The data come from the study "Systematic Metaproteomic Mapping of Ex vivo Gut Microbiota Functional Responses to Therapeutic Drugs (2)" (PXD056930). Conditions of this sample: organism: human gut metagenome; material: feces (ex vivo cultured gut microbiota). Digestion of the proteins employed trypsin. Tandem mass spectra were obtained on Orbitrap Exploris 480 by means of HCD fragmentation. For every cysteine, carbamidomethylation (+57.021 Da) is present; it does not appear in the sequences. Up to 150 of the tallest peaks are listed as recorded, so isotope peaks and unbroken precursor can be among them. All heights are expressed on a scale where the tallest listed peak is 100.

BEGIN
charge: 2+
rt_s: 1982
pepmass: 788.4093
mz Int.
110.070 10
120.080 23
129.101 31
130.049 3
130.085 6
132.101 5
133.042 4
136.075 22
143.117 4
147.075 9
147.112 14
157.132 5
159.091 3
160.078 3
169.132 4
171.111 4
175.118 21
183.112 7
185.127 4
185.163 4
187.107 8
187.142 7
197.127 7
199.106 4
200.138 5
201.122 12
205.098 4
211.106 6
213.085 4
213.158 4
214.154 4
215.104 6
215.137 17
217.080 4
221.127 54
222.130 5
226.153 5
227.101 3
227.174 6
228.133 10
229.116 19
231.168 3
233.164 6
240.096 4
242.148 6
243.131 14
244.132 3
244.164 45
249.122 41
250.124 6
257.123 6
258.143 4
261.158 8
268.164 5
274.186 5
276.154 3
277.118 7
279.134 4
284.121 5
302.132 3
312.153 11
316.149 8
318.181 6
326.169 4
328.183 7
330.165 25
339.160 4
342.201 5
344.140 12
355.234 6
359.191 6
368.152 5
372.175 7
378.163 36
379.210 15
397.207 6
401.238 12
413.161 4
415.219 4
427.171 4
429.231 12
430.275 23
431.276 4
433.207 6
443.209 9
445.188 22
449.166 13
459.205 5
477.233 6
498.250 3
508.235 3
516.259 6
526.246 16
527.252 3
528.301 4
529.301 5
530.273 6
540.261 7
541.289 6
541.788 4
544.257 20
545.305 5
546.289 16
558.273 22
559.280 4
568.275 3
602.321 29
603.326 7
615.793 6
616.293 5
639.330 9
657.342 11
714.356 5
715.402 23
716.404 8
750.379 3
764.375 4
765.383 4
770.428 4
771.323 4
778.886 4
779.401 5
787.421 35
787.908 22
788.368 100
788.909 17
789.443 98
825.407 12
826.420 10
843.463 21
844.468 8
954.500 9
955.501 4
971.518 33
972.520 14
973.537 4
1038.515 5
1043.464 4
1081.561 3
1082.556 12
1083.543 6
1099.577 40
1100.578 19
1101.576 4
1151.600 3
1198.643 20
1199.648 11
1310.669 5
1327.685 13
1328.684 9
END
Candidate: TFEVQQQLGDGVVR - 0.99
Mods: none
Chemical formula: C68H110N20O23
Calculated monoisotopic mass: 1574.8053 Da
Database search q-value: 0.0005
Cleavage: one end was not made by the enzyme
Residues whose order the peaks leave open: T1-F2, G11-V12
Fragment annotation:
120.080 imm. F
175.118 y1
221.127 a2
222.130 a2 M+1
249.122 b2
250.124 b2 M+1
274.186 y2
378.163 b3
430.275 y4
431.276 y4 M+1
477.233 b4
541.289 y10-18^2
541.788 y10-18^2 M+1
545.305 y5
602.321 y6
603.326 y6 M+1
715.402 y7
716.404 y7 M+1
779.401 prec-18^2
843.463 y8
844.468 y8 M+1
954.500 y9-17
955.501 y9-17 M+1
971.518 y9
972.520 y9 M+1
1081.561 y10-18
1082.556 y10-17
1099.577 y10
1100.578 y10 M+1
1101.576 y10 M+2
1198.643 y11
1199.648 y11 M+1
1310.669 y12-17
1327.685 y12
1328.684 y12 M+1